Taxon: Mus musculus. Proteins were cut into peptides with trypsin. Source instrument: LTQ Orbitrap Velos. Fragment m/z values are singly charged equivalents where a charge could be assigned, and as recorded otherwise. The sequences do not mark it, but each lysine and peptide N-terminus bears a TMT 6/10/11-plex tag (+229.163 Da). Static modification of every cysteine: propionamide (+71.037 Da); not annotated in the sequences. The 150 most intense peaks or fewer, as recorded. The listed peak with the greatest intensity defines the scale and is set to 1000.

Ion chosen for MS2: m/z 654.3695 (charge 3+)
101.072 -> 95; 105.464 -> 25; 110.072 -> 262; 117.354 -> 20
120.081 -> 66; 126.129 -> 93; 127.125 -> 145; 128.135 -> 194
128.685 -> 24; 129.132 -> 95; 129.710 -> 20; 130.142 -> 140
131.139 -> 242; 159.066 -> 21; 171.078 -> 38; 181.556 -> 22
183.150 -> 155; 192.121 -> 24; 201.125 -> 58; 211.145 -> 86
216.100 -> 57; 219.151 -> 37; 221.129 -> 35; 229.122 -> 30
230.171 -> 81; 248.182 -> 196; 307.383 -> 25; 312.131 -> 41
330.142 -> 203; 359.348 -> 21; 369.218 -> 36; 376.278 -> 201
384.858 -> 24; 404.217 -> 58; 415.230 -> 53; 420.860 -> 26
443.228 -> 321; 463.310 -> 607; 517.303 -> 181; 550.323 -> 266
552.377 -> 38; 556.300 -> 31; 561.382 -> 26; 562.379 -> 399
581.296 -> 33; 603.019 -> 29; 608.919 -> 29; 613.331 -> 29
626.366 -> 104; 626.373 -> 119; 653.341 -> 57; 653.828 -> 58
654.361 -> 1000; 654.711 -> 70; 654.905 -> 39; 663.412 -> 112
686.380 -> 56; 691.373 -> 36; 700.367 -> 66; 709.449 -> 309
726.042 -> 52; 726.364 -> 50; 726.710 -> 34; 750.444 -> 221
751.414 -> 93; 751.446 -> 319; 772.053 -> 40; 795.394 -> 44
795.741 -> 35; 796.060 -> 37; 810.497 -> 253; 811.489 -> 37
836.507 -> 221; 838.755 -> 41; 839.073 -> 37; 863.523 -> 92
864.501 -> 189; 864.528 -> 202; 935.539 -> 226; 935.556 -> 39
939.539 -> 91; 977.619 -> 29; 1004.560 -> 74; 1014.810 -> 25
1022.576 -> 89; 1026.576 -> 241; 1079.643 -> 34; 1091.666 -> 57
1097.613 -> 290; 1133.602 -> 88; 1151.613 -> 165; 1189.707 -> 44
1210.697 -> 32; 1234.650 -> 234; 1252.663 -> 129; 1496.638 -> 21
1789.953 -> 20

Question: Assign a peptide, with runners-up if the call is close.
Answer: CLHPLASETFVSK
ID confidence: 99%

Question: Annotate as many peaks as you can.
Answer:
ion	m/z
y1	376.28
y2	463.31
y3	562.38
y4	709.45
y5	810.50
y6	939.54
y7	1026.58
y8	1097.61
y9	1210.70
b1	404.22
b2	517.30
b4	751.41
b5	864.50
b6	935.54
b7	1022.58
b8	1151.61
b9	1252.66
b10 2+	700.37
b7-H2O	1004.56
b8-H2O	1133.60
b9-H2O	1234.65
a3	626.37
a5	836.51
int(PL-CO)	183.15
int(PL)	211.15
int(PLAS)	369.22
immonium H	110.07
immonium F	120.08
cleaved tag	230.17
tag reporter	126.13
tag reporter	127.13
tag reporter	128.14
tag reporter	129.13
tag reporter	130.14
tag reporter	131.14

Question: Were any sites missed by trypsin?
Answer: It has none.

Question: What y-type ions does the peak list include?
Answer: y1, y2, y3, y4, y5, y6, y7, y8 and y9.

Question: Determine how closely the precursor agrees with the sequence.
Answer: Calculated m/z: 654.3692; error: +0.5 ppm.

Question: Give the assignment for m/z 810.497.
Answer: mz=810.497; ion=y5; description=the last 5 residues (TFVSK), charge 1+